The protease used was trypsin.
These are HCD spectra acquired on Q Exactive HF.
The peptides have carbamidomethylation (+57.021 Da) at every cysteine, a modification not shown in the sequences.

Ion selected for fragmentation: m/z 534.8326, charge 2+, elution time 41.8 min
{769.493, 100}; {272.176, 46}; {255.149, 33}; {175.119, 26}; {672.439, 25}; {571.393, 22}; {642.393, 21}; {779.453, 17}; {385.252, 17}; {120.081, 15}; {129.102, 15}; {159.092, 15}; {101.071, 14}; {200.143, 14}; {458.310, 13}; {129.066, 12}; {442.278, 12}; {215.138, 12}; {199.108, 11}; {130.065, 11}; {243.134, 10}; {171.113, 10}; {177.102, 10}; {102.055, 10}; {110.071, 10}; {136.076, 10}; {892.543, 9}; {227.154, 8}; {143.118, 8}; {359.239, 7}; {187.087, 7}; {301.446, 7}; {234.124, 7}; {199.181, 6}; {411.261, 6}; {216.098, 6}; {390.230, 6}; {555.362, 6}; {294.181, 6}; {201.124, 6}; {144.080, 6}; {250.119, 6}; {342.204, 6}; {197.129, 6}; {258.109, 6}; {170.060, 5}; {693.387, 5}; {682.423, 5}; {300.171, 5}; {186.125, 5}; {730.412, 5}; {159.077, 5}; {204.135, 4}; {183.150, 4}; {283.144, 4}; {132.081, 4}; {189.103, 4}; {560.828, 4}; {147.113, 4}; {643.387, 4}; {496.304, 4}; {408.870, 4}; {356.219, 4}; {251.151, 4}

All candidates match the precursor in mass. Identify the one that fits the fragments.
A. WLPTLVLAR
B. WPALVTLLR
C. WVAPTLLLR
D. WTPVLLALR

A (WLPTLVLAR). Matching b and y ions: 8 for A, 1 for B, 1 for C and 2 for D.

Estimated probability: 0.99
Peaks accounted for: y1 at 175.119, y3 at 359.239, y4 at 458.310, y5 at 571.393, y6 at 672.439, y7 at 769.493, y7 2+ at 385.252, b2 at 300.171, a2 at 272.176, int. PTLV at 411.261, imm W at 159.092